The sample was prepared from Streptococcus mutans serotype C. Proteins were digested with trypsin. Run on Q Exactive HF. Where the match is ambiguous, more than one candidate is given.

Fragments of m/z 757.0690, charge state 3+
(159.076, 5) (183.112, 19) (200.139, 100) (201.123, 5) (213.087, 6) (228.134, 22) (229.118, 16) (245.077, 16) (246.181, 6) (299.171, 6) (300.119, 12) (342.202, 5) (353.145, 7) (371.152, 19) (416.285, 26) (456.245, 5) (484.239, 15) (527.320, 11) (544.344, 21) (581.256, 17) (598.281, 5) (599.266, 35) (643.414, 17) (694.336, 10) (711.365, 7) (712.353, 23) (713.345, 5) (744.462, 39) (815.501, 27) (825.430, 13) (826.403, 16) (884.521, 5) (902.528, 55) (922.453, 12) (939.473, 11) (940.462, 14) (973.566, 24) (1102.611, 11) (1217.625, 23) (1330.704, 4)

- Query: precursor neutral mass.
  Using (m/z − 1.00728) × 3, the mass is 2268.185 Da.

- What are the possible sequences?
  NLPDSAIDLLDEASATVQGLVK
Posterior probability: 99%

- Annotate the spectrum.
  246.181,y(2)
416.285,y(4)
544.344,y(5)
643.414,y(6)
744.462,y(7)
815.501,y(8)
902.528,y(9)
973.566,y(10)
1102.611,y(11)
1217.625,y(12)
1330.704,y(13)
228.134,b(2)
598.281,b(6)
711.365,b(7)
826.403,b(8)
939.473,b(9)
527.320,y(5)-NH3
884.521,y(9)-H2O
581.256,b(6)-NH3
694.336,b(7)-NH3
922.453,b(9)-NH3
200.139,a(2)
159.076,int. SA
183.112,int. TV-H2O
201.123,int. TV
213.087,int. PD
229.118,int. ID
245.077,int. DE
299.171,int. QGL
300.119,int. PDS
342.202,int. IDL
484.239,int. PDSAI
599.266,int. PDSAID